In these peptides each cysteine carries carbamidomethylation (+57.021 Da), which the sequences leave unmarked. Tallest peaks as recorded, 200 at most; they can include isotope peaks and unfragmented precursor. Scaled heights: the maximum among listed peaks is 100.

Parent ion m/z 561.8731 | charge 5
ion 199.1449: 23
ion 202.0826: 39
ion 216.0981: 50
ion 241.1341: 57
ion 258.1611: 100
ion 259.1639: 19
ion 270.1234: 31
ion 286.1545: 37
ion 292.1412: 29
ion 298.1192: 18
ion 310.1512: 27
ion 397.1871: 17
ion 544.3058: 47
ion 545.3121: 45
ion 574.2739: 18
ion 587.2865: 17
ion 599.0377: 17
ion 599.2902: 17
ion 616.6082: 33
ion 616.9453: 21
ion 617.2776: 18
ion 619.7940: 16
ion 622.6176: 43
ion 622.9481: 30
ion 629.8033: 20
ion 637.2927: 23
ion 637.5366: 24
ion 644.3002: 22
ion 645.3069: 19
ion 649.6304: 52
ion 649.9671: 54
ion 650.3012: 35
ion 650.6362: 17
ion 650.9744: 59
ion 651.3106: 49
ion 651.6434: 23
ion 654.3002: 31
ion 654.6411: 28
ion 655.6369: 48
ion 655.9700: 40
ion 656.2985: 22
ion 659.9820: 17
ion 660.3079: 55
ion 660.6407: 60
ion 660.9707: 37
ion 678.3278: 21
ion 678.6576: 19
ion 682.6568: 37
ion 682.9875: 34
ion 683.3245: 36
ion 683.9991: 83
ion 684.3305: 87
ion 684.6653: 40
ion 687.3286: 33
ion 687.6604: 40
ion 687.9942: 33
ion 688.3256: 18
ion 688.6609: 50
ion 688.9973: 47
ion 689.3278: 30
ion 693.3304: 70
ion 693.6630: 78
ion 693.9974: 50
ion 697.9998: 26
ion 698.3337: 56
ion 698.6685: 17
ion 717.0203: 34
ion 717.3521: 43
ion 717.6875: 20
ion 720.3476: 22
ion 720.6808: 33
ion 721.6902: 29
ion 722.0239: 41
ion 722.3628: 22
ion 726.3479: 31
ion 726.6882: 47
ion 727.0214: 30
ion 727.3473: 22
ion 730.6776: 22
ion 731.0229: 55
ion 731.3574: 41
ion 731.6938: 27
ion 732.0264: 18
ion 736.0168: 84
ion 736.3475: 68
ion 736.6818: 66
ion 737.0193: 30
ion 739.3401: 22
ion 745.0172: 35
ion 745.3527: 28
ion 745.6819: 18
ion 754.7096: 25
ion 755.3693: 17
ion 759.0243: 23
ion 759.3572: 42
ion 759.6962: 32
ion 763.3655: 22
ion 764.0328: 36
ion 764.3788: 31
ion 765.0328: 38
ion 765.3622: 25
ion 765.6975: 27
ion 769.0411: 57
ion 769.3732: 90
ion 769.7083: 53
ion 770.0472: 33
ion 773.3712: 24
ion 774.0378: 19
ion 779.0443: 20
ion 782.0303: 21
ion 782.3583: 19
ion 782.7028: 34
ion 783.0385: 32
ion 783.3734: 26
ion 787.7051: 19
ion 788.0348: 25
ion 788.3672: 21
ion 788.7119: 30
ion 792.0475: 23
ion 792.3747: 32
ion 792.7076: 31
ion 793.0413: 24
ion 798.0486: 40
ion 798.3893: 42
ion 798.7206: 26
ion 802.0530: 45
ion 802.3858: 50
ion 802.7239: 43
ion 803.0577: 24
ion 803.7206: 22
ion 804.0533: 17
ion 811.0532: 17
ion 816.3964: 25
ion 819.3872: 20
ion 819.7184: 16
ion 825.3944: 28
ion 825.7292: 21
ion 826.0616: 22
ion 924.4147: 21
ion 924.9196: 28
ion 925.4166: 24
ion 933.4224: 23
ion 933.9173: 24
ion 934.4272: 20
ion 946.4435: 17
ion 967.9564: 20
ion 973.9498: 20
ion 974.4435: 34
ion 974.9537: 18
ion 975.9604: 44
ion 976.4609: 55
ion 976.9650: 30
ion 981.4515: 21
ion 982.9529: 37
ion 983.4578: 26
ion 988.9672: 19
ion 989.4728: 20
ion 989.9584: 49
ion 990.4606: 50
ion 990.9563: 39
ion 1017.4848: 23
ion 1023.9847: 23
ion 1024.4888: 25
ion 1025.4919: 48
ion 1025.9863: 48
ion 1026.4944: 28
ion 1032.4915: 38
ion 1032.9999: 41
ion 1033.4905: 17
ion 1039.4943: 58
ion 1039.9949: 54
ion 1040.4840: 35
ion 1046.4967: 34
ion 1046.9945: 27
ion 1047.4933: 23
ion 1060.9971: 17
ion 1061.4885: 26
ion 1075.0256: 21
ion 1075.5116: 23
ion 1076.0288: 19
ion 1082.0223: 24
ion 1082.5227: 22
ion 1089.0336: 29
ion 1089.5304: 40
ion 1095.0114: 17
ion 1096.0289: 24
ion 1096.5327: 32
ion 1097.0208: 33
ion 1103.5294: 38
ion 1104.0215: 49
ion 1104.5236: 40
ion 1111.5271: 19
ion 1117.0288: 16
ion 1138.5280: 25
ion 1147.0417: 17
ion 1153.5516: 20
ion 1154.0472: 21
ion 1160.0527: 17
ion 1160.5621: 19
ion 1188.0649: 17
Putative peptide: unknown

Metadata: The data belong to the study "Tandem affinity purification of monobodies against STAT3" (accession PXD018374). The specimen is from Homo sapiens. The instrument in this experiment was Q Exactive.